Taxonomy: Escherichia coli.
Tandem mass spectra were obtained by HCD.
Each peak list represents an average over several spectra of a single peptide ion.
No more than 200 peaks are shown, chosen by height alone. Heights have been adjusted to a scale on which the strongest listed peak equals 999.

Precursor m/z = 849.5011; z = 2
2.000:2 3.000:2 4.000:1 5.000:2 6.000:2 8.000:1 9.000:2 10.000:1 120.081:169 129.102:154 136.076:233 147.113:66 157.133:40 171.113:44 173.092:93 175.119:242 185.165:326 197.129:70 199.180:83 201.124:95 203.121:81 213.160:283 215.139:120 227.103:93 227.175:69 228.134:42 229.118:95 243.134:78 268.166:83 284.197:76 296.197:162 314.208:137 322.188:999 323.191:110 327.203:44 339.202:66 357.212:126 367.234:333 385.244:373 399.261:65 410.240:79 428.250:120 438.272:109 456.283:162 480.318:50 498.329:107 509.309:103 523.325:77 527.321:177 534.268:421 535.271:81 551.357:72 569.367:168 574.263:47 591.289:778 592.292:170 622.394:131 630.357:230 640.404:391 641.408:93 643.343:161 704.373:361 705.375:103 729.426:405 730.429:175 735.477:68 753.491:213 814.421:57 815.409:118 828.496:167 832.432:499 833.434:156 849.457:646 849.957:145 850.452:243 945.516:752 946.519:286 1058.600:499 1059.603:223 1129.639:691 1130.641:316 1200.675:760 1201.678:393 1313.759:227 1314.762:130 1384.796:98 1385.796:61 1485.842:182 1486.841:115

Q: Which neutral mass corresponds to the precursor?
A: Mass (neutral) 1696.988 Da, computed as (m/z − 1.00728) × 2.

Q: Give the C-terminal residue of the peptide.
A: It is arginine (R).

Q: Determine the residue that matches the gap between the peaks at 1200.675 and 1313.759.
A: With a residue mass of 113.084, leucine or isoleucine (L/I) matches the gap of 113.084.

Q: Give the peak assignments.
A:
120.081 imm(F)
171.113 int. LG
173.092 int. TA
175.119 y1
185.165 a2
197.129 int. IT-18
199.180 int. LI-28
213.160 b2
215.139 int. IT
227.175 int. LI
268.166 int. LGP
296.197 b3-18
314.208 b3
322.188 y2
323.191 y2 13C
327.203 int. ALAA
357.212 int. TALA
367.234 b4-18
385.244 b4
399.261 int. ITAL
480.318 b5-18
498.329 b5
534.268 y4
535.271 y4 13C
551.357 b6-18
569.367 b6
574.263 y5-17
591.289 y5
592.292 y5 13C
622.394 b7-18
640.404 b7
641.408 b7 13C
704.373 y6
705.375 y6 13C
735.477 b8-18
753.491 b8
814.421 y7-18
815.409 y7-17
832.432 y7
833.434 y7 13C
945.516 y8
946.519 y8 13C
1058.600 y9
1059.603 y9 13C
1129.639 y10
1130.641 y10 13C
1200.675 y11
1201.678 y11 13C
1313.759 y12
1314.762 y12 13C
1384.796 y13
1385.796 y13 13C
1485.842 y14
1486.841 y14 13C

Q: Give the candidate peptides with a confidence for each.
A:
  VITALAALIQLGPDFR (99%)

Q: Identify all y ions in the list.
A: y1, y2, y4, y5, y6, y7, y8, y9, y10, y11, y12, y13 and y14.

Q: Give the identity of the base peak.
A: It is y2 at m/z 322.188: the last 2 residues (FR), charge 1+.

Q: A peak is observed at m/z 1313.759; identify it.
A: Ion: y12. m/z: 1313.759. Corresponds to the last 12 residues (LAALIQLGPDFR), charge 1+.